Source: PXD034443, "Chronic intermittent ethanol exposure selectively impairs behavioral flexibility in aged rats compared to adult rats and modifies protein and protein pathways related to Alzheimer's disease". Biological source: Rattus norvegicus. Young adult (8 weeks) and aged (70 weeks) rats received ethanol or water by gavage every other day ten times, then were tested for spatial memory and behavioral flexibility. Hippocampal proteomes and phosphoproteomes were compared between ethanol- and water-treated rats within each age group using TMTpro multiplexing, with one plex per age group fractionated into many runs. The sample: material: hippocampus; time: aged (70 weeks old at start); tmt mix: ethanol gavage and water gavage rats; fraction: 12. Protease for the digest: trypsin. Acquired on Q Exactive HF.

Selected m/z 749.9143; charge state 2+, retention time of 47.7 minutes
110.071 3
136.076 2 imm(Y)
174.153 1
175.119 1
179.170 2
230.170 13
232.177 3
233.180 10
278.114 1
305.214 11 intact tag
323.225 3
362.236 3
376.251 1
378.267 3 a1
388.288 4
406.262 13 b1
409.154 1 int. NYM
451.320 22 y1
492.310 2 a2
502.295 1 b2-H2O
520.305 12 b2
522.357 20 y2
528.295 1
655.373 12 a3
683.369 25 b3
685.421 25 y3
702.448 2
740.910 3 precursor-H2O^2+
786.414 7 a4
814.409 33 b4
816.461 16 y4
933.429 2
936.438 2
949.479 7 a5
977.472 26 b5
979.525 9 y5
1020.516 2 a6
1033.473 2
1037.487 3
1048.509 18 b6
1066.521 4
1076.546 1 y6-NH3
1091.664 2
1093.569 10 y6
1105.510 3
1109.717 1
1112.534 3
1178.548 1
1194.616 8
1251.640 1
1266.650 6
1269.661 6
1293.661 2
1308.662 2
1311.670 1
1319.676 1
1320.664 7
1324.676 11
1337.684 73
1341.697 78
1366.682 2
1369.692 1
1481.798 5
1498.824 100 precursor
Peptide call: [TMTpro]-TNYMYAK[TMTpro]
Assignment confidence: confident, 99%
Mods: a TMTpro tag on the N-terminus and a TMTpro tag on K7
Elemental formula: C56[13C]14H109N11[15N]4O18S
Theoretical neutral mass: 1497.8147 Da
Precursor mass error: -0.4 ppm
Protein match: Neuronal pentraxin-1 (Nptx1, P47971)
Residues: 236-242
Species: Rattus norvegicus
Residues the ladder does not order: none